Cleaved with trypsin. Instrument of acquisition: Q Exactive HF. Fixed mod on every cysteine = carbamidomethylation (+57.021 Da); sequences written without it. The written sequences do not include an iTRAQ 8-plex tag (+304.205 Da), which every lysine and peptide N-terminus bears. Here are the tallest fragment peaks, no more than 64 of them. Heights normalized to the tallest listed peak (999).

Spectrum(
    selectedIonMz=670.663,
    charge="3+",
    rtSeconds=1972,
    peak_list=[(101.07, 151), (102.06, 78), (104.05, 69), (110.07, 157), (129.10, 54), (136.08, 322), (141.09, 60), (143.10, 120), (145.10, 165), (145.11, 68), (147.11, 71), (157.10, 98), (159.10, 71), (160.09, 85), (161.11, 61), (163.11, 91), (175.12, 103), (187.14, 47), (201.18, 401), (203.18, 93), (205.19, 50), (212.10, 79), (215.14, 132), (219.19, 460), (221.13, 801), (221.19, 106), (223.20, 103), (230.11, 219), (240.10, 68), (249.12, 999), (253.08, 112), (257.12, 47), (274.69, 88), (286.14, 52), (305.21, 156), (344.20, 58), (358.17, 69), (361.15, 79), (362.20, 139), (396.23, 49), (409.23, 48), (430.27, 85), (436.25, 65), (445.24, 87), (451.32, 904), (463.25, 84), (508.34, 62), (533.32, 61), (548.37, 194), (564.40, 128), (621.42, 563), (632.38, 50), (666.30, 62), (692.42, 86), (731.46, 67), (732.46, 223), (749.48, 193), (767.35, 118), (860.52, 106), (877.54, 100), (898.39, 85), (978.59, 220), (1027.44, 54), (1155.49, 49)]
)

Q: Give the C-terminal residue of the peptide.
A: Lysine, symbol K.

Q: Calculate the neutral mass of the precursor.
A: The neutral mass is 2008.967 Da, from (m/z − 1.00728) × 3.

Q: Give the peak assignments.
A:
- 451.32: y1
- 548.37: y2
- 274.69: y2++
- 692.42: y4
- 436.25: b1
- 666.30: b3
- 767.35: b4
- 898.39: b5
- 1027.44: b6
- 1155.49: b7
- 101.07: Q immonium
- 102.06: E immonium
- 104.05: M immonium
- 136.08: Y immonium
- 305.21: tag ion

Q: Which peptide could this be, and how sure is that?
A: MDDTMEQYGSPK
Conf.: 0.99

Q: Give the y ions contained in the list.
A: y1, y2 and y4.

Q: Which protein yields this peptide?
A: Tetraspanin (C7M84_000335, A0A3R7QWN7), residues 122 to 133 (not unique: other genes encoding it, 1).

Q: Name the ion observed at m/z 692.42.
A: That peak, m/z 692.42, is y4: the last 4 residues (GSPK), charge 1+.